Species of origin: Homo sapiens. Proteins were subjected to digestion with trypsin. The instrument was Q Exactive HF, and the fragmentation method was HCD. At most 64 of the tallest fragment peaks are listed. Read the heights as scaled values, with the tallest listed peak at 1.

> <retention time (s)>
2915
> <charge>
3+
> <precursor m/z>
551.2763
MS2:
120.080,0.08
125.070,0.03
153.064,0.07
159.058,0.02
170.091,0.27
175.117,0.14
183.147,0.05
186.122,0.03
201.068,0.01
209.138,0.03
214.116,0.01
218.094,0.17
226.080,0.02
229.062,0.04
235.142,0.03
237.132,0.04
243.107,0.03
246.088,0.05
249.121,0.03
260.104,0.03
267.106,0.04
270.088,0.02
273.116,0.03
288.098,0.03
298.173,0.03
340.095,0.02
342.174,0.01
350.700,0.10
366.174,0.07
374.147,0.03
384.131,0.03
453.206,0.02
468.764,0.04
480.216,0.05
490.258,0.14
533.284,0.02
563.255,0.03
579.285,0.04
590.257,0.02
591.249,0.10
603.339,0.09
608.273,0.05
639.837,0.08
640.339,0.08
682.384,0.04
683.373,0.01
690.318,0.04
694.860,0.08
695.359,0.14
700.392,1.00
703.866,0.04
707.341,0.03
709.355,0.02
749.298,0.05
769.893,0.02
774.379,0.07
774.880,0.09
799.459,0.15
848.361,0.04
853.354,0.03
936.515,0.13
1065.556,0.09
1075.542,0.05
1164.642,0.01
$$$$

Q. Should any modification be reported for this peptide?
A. Nope.

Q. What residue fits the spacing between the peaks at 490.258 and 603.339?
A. The gap is 113.081, which matches leucine or isoleucine (L/I), residue mass 113.084.

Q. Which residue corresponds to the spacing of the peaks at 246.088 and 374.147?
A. The gap amounts to 128.059; the matching residue is glutamine (Q) at residue mass 128.059.

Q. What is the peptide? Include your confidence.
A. NMQNVEHVPLSLDR [90%]

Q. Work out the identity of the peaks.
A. 175.117 -> y1, 186.122 -> int(NV-CO), 209.138 -> int(HV-CO), 214.116 -> int(NV), 218.094 -> a2, 229.062 -> b2-NH3, 237.132 -> int(HV), 243.107 -> int(QN), 246.088 -> b2, 260.104 -> int(MQ), 267.106 -> int(EH), 273.116 -> y2-NH3, 298.173 -> int(PLS), 342.174 -> int(QNV), 350.700 -> y6++, 366.174 -> int(VEH), 374.147 -> b3, 468.764 -> y8++, 480.216 -> int(NVEH), 490.258 -> y4, 533.284 -> y9++, 603.339 -> y5, 639.837 -> y11++, 640.339 -> y11++ M+1, 682.384 -> y6-H2O, 683.373 -> y6-NH3, 694.860 -> y12-H2O++, 695.359 -> y12-NH3++, 700.392 -> y6, 703.866 -> y12++, 799.459 -> y7, 853.354 -> b7, 936.515 -> y8, 1065.556 -> y9

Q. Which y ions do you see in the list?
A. y1, y4, y5, y6, y7, y8, y9, y11 and y12.

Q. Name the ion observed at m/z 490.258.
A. The peak at m/z 490.258 is assigned to y4, which represents the last 4 residues (SLDR), charge 1+.

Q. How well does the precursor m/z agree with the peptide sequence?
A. Calculated m/z 551.2789 implies an error of -4.7 ppm.